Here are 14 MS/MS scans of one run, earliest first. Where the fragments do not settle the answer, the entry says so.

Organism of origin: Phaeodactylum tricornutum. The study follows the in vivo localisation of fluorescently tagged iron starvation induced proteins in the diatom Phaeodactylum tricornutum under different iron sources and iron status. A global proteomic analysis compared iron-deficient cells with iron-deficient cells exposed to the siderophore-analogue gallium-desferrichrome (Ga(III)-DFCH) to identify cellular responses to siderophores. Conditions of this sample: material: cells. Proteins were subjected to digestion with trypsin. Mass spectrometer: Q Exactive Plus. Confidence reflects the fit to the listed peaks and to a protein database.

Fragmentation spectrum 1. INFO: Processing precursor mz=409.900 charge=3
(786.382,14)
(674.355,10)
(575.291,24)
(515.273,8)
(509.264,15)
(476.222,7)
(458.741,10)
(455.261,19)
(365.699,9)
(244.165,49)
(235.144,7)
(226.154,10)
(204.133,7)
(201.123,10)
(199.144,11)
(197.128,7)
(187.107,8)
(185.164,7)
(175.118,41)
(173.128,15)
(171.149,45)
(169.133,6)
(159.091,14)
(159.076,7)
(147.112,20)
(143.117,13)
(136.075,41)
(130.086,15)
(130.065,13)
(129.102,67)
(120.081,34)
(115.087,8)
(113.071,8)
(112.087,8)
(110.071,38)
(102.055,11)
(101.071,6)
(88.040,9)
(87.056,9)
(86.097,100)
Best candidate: VVVGFRDPNPK (confidence 90%)
Modifications: none; Bond coverage: 4 of 10; Source protein: CMP/dCMP-type deaminase domain-containing protein (PHATR_33427, B5Y593); Taxon: Phaeodactylum tricornutum
Peak assignments: 87.056 [imm. N], 88.040 [imm. D], 112.087 [imm. R-NH3], 120.081 [imm. F], 129.102 [y1-H2O], 130.086 [y1-NH3], 147.112 [y1], 171.149 [a2], 199.144 [b2], 226.154 [y2-H2O], 244.165 [y2], 455.261 [y4], 476.222 [internal-GFRD], 515.273 [y9^2+]

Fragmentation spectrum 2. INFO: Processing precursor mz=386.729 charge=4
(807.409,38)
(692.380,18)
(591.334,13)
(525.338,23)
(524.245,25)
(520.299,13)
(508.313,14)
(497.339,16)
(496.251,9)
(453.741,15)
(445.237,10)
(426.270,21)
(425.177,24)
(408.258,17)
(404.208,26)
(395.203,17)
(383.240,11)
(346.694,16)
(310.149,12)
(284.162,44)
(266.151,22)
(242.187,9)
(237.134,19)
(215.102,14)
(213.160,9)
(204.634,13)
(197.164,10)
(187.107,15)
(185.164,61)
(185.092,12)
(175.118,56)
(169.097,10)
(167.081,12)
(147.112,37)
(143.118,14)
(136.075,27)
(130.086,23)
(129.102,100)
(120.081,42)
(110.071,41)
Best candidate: KLPSVLVDTAHVHK (confidence 99%)
Modifications: none; Bond coverage: 10 of 13; Source protein: Proteasome alpha-type subunits domain-containing protein (PTTT1_LOCUS33972, A0A8J9X921); Taxon: Phaeodactylum tricornutum
Peak assignments: 110.071 [imm. H], 129.102 [y1-H2O], 130.086 [y1-NH3], 147.112 [y1], 167.081 [internal-PS-H2O], 169.097 [internal-SV-H2O], 185.092 [internal-PS], 185.164 [internal-VL-CO], 187.107 [internal-SV], 204.634 [b4-H2O^2+], 213.160 [internal-VL], 215.102 [internal-VD], 237.134 [internal-HV], 242.187 [b2], 266.151 [internal-PSV-H2O], 284.162 [internal-PSV], 310.149 [internal-TAH], 346.694 [y6^2+], 383.240 [y3], 395.203 [y7-H2O^2+], 404.208 [y7^2+], 408.258 [b4-H2O], 425.177 [internal-DTAH], 426.270 [b4], 453.741 [y8^2+], 508.313 [b5-NH3], 520.299 [y4], 525.338 [b5], 591.334 [y5], 692.380 [y6], 807.409 [y7]

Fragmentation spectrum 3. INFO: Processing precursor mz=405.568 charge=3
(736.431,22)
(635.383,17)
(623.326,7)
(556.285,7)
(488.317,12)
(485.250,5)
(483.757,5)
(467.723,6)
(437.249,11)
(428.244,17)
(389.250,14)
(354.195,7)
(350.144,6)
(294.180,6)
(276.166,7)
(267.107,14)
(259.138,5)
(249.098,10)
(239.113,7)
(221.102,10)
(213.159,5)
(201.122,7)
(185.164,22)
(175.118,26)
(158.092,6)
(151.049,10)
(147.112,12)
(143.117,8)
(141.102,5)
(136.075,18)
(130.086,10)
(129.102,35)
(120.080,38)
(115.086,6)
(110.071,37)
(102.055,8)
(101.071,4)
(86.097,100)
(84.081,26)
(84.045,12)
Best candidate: LVEHTFVLTR (confidence 99%)
Modifications: none; Bond coverage: 8 of 9; Source protein: L-galactono-1,4-lactone dehydrogenase (PHATRDRAFT_23292, B7GAW2); Taxon: Phaeodactylum tricornutum
Peak assignments: 84.045 [imm. E-H2O], 86.097 [imm. L/I], 102.055 [imm. E], 110.071 [imm. H], 120.080 [imm. F], 158.092 [y1-NH3], 175.118 [y1], 185.164 [a2], 213.159 [b2], 221.102 [internal-HT-H2O], 239.113 [internal-HT], 249.098 [internal-EH-H2O], 259.138 [y2-NH3], 267.107 [internal-EH], 276.166 [y2], 389.250 [y3], 428.244 [y7-H2O^2+], 437.249 [y7^2+], 485.250 [internal-HTFV], 488.317 [y4], 635.383 [y5], 736.431 [y6]

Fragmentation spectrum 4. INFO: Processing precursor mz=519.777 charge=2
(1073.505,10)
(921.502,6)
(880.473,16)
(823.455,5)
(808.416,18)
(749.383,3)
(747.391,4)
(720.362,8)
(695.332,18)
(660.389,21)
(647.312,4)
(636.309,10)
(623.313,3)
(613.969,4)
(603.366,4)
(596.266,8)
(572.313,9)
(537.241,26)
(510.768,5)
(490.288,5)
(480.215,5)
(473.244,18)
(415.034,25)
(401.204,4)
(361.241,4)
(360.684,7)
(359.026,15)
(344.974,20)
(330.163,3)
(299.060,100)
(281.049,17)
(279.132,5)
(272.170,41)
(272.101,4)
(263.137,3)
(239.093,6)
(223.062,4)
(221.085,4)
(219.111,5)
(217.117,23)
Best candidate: GTGYGLETLK (confidence 90%)
Modifications: none; Bond coverage: 6 of 9; Source protein: 1-deoxy-D-xylulose-5-phosphate synthase (DXS, B7S452); Taxon: Phaeodactylum tricornutum
Peak assignments: 361.241 [y3], 490.288 [y4], 510.768 [parent-H2O^2+], 603.366 [y5], 660.389 [y6], 823.455 [y7], 880.473 [y8]

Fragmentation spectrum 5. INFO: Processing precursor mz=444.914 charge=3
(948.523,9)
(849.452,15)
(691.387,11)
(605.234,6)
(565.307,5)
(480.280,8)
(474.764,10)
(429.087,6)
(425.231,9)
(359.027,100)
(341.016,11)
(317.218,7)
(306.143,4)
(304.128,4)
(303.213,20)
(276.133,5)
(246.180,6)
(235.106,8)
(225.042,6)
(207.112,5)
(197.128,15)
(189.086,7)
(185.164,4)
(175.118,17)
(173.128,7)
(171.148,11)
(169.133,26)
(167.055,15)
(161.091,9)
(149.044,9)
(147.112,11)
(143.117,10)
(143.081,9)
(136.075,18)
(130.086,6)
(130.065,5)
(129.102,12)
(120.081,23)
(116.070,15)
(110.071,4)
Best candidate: STPVVGGGLFDKR (confidence 99%)
Modifications: none; Bond coverage: 6 of 12; Source protein: Cation/H+ exchanger transmembrane domain-containing protein (PHATRDRAFT_50516, B7GEC5); Taxon: Phaeodactylum tricornutum
Peak assignments: 120.081 [imm. F], 161.091 [a2], 175.118 [y1], 189.086 [b2], 303.213 [y2], 425.231 [y8^2+], 474.764 [y9^2+], 565.307 [y4], 849.452 [y8], 948.523 [y9]

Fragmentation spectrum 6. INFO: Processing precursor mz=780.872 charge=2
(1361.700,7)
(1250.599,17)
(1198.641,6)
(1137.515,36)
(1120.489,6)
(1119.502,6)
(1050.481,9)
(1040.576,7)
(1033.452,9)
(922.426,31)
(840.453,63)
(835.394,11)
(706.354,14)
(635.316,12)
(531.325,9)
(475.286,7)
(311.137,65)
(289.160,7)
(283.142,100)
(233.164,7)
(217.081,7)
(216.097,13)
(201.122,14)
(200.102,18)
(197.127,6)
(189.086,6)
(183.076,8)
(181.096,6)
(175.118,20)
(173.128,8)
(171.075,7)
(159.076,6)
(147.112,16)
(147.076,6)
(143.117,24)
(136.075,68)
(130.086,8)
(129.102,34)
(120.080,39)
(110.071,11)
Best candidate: YFLSQSEAC(+57.02)NTIK (confidence 99%)
Modifications: carbamidomethylation on C9; Bond coverage: 9 of 12; Source protein: Ribosomal protein S10 (rps10, F1DGN3); Taxon: Phaeodactylum tricornutum
Peak assignments: 120.080 [imm. F], 129.102 [y1-H2O], 130.086 [y1-NH3], 136.075 [imm. Y], 147.112 [y1], 173.128 [internal-LS-CO], 189.086 [internal-SE-CO], 201.122 [internal-LS], 216.097 [internal-SQ], 217.081 [internal-SE], 283.142 [a2], 311.137 [b2], 475.286 [y4], 635.316 [y5], 706.354 [y6], 835.394 [y7], 922.426 [y8], 1033.452 [y9-NH3], 1050.481 [y9], 1119.502 [y10-H2O], 1120.489 [y10-NH3], 1137.515 [y10], 1250.599 [y11]

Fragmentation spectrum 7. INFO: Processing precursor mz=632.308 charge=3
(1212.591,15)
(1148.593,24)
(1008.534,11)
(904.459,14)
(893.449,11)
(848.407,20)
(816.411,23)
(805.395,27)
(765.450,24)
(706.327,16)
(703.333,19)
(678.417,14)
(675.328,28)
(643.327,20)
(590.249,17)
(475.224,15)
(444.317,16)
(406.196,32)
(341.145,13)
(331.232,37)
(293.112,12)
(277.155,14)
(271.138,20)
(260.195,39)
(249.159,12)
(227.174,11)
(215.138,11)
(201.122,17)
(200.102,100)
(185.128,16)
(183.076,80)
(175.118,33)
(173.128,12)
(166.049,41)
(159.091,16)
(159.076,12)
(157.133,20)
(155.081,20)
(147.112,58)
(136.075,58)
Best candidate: AQAFQHGM(+15.99)DQSSFLALK (confidence 99%)
Modifications: oxidation on M8; Bond coverage: 11 of 16; Source protein: Heat shock protein 90 (PTTT1_LOCUS36965, A0A8J9SS28); Taxon: Phaeodactylum tricornutum
Peak assignments: 147.112 [y1], 157.133 [internal-LA-CO], 183.076 [b2-NH3], 185.128 [internal-LA], 200.102 [b2], 260.195 [y2], 271.138 [b3], 331.232 [y3], 444.317 [y4], 643.327 [y12-CH4SO^2+], 675.328 [y12^2+], 678.417 [y6], 765.450 [y7], 816.411 [y15-CH4SO^2+], 848.407 [y15^2+], 1008.534 [y9], 1148.593 [y11-CH4SO], 1212.591 [y11]

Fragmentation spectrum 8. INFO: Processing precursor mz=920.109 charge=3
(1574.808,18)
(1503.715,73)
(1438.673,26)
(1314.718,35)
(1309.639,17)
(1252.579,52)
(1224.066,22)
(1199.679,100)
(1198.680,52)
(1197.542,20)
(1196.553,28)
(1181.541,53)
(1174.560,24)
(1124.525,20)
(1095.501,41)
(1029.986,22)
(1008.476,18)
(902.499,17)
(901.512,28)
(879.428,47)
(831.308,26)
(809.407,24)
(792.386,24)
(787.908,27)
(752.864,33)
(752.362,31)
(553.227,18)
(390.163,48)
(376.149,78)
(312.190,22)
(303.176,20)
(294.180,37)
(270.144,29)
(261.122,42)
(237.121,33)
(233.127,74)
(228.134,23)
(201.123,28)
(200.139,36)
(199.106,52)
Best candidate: TPIPYEYYDLPGSC(+57.02)PRPIESEFK (confidence 60%)
Peak assignments: 199.106 [b2], 294.180 [y2], 312.190 [b3], 752.362 [y13^2+], 752.864 [y13^2+ M+1], 1224.066 [y20^2+], 1503.715 [y13]

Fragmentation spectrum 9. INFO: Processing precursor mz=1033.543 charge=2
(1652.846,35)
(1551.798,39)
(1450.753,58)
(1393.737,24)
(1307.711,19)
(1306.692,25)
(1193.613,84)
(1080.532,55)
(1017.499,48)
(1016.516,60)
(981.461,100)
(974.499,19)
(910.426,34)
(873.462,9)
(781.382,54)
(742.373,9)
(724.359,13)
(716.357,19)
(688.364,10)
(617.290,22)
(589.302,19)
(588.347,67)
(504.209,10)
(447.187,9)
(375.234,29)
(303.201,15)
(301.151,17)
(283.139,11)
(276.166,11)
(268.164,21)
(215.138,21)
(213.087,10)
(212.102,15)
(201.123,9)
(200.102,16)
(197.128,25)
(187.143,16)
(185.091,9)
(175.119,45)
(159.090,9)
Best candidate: LTAQTTGSILVAEGSFDVTR (confidence 99%)
Modifications: none; Bond coverage: 15 of 19; Source protein: Uncharacterized protein (PTTT1_LOCUS22621, A0A8J9X3V9); Taxon: Phaeodactylum tricornutum
Peak assignments: 175.119 [y1], 187.143 [a2], 197.128 [b2-H2O], 200.102 [internal-AQ], 201.123 [internal-SI], 215.138 [b2], 268.164 [b3-H2O], 276.166 [y2], 283.139 [internal-TAQ-H2O], 301.151 [internal-TAQ], 375.234 [y3], 688.364 [y13-H2O^2+], 724.359 [y6], 742.373 [b8-H2O], 781.382 [y7], 873.462 [b9], 910.426 [y8], 981.461 [y9], 1080.532 [y10], 1193.613 [y11], 1306.692 [y12], 1393.737 [y13], 1450.753 [y14], 1551.798 [y15], 1652.846 [y16]

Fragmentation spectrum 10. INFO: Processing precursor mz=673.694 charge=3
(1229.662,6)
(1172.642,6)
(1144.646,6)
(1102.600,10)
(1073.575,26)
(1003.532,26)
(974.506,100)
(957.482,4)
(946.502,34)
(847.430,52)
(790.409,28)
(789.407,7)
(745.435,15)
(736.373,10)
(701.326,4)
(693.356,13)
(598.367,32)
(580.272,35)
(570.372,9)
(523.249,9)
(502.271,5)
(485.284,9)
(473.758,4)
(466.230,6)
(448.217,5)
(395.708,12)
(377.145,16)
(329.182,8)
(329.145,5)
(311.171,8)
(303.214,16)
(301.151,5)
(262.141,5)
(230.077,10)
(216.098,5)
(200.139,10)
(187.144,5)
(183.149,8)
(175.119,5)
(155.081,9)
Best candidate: RLTNIFGGDVVGPLGGGFDK (confidence 99%)
Modifications: none; Bond coverage: 12 of 19; Source protein: Phosphoribulokinase (Prk, B5Y5F0); Taxon: Phaeodactylum tricornutum
Peak assignments: 155.081 [internal-GP], 216.098 [internal-TN], 230.077 [internal-GGD], 262.141 [y2], 311.171 [internal-LTN-H2O], 329.145 [internal-GGDV], 329.182 [internal-LTN], 377.145 [internal-FGGD], 395.708 [y8^2+], 448.217 [y4-H2O], 466.230 [y4], 473.758 [y10^2+], 485.284 [b4], 523.249 [y5], 570.372 [a5], 580.272 [y6], 598.367 [b5], 693.356 [y7], 745.435 [b6], 790.409 [y8], 847.430 [y9], 946.502 [y10], 957.482 [b9-NH3], 974.506 [b9], 1073.575 [b10], 1144.646 [a11], 1172.642 [b11], 1229.662 [b12]

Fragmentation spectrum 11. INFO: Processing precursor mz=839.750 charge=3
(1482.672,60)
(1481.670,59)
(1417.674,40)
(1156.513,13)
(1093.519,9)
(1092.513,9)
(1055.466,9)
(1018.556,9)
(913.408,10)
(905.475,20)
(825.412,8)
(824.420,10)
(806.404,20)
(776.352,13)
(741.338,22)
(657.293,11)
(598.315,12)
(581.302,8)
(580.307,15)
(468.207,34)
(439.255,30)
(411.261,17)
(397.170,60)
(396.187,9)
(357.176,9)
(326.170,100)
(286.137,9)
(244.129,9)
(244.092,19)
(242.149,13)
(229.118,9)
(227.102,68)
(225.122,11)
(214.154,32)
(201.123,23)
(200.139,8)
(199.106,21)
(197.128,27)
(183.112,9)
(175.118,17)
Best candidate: QLGDALPEVIPEVTAC(+57.02)M(+15.99)WDTKK (confidence 90%)
Modifications: carbamidomethylation on C16 and oxidation on M17; Bond coverage: 6 of 21; Source protein: ABC transporter domain-containing protein (PHATRDRAFT_27838, B7G0T6); Taxon: Phaeodactylum tricornutum
Peak assignments: 214.154 [a2], 225.122 [b2-NH3], 242.149 [b2], 244.092 [internal-GDA], 286.137 [internal-LGD], 326.170 [internal-PEV], 357.176 [internal-LGDA], 396.187 [b4-H2O], 397.170 [b4-NH3], 439.255 [internal-LPEV], 468.207 [b5-NH3], 580.307 [b6-H2O], 581.302 [b6-NH3], 598.315 [b6], 741.338 [y12^2+], 806.404 [b8-H2O], 824.420 [b8], 905.475 [b9-H2O], 1018.556 [b10-H2O], 1055.466 [y8], 1092.513 [y9-CH4SO], 1093.519 [y9-CH4SO M+1], 1156.513 [y9], 1417.674 [y12-CH4SO], 1481.670 [y12], 1482.672 [y12 M+1]

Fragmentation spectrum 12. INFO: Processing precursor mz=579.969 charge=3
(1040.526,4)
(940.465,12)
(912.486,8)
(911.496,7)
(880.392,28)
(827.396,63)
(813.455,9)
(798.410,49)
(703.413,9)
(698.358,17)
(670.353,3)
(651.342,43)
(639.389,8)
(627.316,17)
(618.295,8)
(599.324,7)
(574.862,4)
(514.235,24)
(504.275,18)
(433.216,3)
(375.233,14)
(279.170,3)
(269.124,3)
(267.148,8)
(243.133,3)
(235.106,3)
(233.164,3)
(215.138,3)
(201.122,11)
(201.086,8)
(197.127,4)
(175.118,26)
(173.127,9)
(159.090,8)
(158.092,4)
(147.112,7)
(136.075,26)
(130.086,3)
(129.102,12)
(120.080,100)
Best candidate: NRDQIAEIFFESIR (confidence 99%)
Modifications: none; Bond coverage: 9 of 13; Source protein: Actin (PTTT1_LOCUS43983, A0A8J9T465); Taxon: Phaeodactylum tricornutum
Peak assignments: 120.080 [imm. F], 158.092 [y1-NH3], 173.127 [internal-SI-CO], 175.118 [y1], 201.086 [internal-AE], 201.122 [internal-SI], 215.138 [internal-EI-CO], 243.133 [internal-EI], 375.233 [y3], 504.275 [y4], 514.235 [b4], 599.324 [a5], 627.316 [b5], 651.342 [y5], 698.358 [b6], 798.410 [y6], 827.396 [b7], 911.496 [y7]

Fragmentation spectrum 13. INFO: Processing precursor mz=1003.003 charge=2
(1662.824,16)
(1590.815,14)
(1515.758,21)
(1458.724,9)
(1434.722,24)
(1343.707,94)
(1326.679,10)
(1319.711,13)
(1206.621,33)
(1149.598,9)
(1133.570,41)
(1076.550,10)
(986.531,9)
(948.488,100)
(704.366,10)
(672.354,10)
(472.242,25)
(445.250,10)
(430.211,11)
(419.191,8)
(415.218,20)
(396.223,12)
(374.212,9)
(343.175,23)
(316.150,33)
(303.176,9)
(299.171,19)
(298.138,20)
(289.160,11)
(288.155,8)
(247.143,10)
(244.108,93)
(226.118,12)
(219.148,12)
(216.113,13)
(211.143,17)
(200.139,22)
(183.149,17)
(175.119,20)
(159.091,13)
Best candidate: GWVFGDPLGQPFSNTINR (confidence 99%)
Modifications: none; Bond coverage: 11 of 17; Source protein: GST C-terminal domain-containing protein (PHATR_4227, B5Y516); Taxon: Phaeodactylum tricornutum
Peak assignments: 159.091 [imm. W], 175.119 [y1], 183.149 [internal-PL-CO], 211.143 [internal-PL], 216.113 [a2], 219.148 [internal-VF-CO], 226.118 [internal-QP], 244.108 [b2], 247.143 [internal-VF], 289.160 [y2], 299.171 [internal-LGQ], 343.175 [b3], 396.223 [internal-PLGQ], 419.191 [internal-VFGD], 430.211 [internal-GQPF], 672.354 [y12^2+], 704.366 [y6], 948.488 [y8], 1076.550 [y9], 1133.570 [y10], 1326.679 [y12-NH3], 1343.707 [y12], 1458.724 [y13], 1515.758 [y14], 1662.824 [y15]

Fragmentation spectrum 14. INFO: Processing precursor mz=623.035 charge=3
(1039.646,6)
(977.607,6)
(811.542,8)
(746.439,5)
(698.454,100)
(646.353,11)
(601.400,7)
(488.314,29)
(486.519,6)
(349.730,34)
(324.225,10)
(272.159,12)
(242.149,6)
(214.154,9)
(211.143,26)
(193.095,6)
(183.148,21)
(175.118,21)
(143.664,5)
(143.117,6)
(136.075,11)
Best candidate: TGLVSLQEDLLPLLISR (confidence 90%)
Modifications: none; Bond coverage: 7 of 16; Source protein: Translation initiation factor eIF2B subunit gamma (PHATR_46656, B5Y3C7); Taxon: Phaeodactylum tricornutum
Peak assignments: 175.118 [y1], 183.148 [internal-LP-CO], 211.143 [internal-LP], 214.154 [internal-LQ-CO], 242.149 [internal-LQ], 272.159 [b3], 324.225 [internal-LLP], 349.730 [y6^2+], 488.314 [y4], 601.400 [y5], 698.454 [y6], 811.542 [y7], 1039.646 [y9]